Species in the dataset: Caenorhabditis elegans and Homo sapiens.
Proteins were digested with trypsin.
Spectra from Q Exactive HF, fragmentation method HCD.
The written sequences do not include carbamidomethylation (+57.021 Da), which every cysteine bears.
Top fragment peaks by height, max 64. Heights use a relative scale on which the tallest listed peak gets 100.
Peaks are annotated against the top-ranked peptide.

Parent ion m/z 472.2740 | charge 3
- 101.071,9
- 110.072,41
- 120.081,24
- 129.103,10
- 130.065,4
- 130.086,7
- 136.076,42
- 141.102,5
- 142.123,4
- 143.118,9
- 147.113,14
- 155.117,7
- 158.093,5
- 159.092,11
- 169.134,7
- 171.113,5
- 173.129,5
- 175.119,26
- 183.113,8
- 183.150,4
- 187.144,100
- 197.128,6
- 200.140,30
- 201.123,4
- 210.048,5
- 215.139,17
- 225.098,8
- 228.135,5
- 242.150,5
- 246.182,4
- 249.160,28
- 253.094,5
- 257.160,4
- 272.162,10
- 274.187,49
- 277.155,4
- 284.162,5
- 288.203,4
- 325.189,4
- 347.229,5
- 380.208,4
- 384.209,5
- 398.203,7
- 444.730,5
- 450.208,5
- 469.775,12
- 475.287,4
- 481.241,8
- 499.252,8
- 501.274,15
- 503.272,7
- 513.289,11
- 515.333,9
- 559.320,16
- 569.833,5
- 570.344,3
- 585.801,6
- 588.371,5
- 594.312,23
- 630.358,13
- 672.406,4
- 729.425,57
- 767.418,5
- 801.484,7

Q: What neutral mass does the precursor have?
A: It comes to 1413.800 Da, via (m/z − 1.00728) × 3.

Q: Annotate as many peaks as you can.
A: imm Y (136.076) | imm H (110.072) | a2 (249.160) | y1 (147.113) | y8++ (469.775) | y9++ (513.289) | y1-H2O (129.103) | imm Q (101.071) | y7 (801.484) | y1-NH3 (130.086) | y5 (588.371) | y10++ (569.833) | y3 (347.229) | y2 (246.182) | b2 (277.155) | y4 (475.287)

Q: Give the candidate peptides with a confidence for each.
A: LYLSHNVLQTVK
Reliability: very high, 99%